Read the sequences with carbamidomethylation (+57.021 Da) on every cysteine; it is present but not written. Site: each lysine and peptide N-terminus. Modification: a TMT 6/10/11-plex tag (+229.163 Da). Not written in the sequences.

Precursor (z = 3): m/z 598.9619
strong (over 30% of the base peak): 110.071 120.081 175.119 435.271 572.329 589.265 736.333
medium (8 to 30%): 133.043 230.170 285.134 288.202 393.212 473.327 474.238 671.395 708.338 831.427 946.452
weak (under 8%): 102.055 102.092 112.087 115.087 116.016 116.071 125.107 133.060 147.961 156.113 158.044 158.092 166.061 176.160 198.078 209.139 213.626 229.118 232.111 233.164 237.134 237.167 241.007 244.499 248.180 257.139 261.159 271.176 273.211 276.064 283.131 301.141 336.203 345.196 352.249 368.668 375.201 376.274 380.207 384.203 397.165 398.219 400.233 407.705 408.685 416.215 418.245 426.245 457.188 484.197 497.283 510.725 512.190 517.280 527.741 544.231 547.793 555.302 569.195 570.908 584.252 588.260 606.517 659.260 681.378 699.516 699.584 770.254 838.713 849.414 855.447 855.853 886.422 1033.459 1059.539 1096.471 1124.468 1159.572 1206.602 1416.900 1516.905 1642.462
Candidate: DEDFIDCVHFIR, high
Formula: C77[13C]4H120N19[15N]O24S | Calculated mass: 1793.8610 Da | Precursor error: +1.6 ppm | Share of listed intensity explained: 80% | Backbone bonds with an ion: 11 of 11 | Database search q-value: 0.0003 | Source protein: Alanine--glyoxylate aminotransferase (NEMVEDRAFT_v1g170730, A7SHM7) | Neutral mass: 1793.864 Da
Ion assignments: 589.265 = b3, 120.081 = imm. F, 572.329 = y4, 736.333 = b4, 110.071 = imm. H, 175.119 = y1, 435.271 = y3, 133.043 = imm. C(cam), 946.452 = y7, 831.427 = y6, 288.202 = y2, 708.338 = a4, 474.238 = b2, 285.134 = internal-HF, 671.395 = y5, 230.170 = cleaved tag, 233.164 = internal-FI-CO, 1124.468 = b7, 555.302 = y4-NH3, 345.196 = b1, 849.414 = b5, 257.139 = internal-HF-CO, 1096.471 = a7, 397.165 = internal-CVH, 229.118 = internal-ID, 512.190 = internal-DCVH, 261.159 = internal-FI, 418.245 = y3-NH3, 384.203 = internal-VHF, 158.092 = y1-NH3, 544.231 = internal-CVHF, 276.064 = internal-DC, 237.134 = internal-VH, 112.087 = imm. R-NH3, 398.219 = internal-HFI, 271.176 = y2-NH3, 102.055 = imm. E, 1059.539 = y8, 497.283 = internal-VHFI, 407.705 = y6-NH3++, 416.215 = y6++, 1206.602 = y9, 336.203 = y5++, 209.139 = internal-VH-CO

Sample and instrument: This sample is of Nematostella vectensis origin. Protein digestion was performed with trypsin. Acquired on Q Exactive.